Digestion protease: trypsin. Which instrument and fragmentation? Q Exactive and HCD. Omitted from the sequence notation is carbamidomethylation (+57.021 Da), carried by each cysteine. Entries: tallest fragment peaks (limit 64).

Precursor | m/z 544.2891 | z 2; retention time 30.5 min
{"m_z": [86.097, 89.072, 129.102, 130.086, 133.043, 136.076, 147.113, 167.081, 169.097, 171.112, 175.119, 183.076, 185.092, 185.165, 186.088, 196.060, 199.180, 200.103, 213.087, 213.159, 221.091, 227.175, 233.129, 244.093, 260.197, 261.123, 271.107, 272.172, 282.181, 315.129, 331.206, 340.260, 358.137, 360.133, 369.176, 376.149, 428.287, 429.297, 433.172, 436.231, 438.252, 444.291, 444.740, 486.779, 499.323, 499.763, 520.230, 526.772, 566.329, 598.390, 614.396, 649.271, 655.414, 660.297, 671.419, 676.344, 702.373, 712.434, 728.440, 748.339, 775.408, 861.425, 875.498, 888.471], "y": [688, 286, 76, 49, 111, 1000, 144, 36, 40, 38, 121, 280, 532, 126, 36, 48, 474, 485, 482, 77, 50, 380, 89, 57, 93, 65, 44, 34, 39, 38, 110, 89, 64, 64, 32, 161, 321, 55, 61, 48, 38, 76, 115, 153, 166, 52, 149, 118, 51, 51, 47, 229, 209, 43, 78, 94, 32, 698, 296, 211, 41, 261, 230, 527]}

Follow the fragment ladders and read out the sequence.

The precursor at m/z 544.2891, charge 2+, has a neutral mass of 1086.564 Da.

The y-ion series, read from the C-terminus, with a start of 19.018 (water plus a proton):
y1 147.113: +128.095 = K
y2 260.197: +113.084 = L/I
y4 428.287: +168.090 = a gap that may be A + P (this step gives no order)
y5 499.323: +71.036 = A
y6 598.390: +99.067 = V
y7 655.414: +57.024 = G
y8 712.434: +57.020 = G
y9 875.498: +163.064 = Y
MH+ - last y ion: 212.07 = a gap that may be D + P (this step gives no order)

b ladder, read from the N-terminal end, beginning with a proton (1.007):
b2 213.087: +212.080 = a gap that may be D + P (this step gives no order)
b3 376.149: +163.062 = Y
b4 433.172: +57.023 = G
b(n) 660.297: +227.125 = a gap that may be A + R, or L/I + N, or Q + V (this step gives no order)

The steps fix {212.080}YGGVA{168.090}LK, where a mass stands for residues that they leave open. I and L are not distinguished.

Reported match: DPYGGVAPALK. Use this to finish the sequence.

DP weighs 212.080, for the gap of 212.080.
PA weighs 168.090, for the gap of 168.090.
Calculated mass 1086.571 Da; observed 1086.564 Da.

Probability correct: 90%
Interpreted peaks:
m/z 86.097: imm(L/I)
m/z 129.102: y1-18
m/z 130.086: y1-17
m/z 136.076: imm(Y)
m/z 147.113: y1
m/z 169.097: internal AP
m/z 171.112: internal VA
m/z 185.092: a2
m/z 213.087: b2
m/z 221.091: internal YG
m/z 233.129: internal PY-28
m/z 260.197: y2
m/z 261.123: internal PY
m/z 282.181: internal PAL
m/z 358.137: b3-18
m/z 376.149: b3
m/z 428.287: y4
m/z 433.172: b4
m/z 438.252: y9(2+)
m/z 486.779: y10(2+)
m/z 499.323: y5
m/z 598.390: y6
m/z 655.414: y7
m/z 660.297: b7
m/z 712.434: y8
m/z 875.498: y9
Looks chimeric with: LIIVEGCQR (2+, m/z 544.30): y1 175.119, b2 227.175, b3 340.260, y4 520.230, y5 649.271, y6 748.339, y7 861.425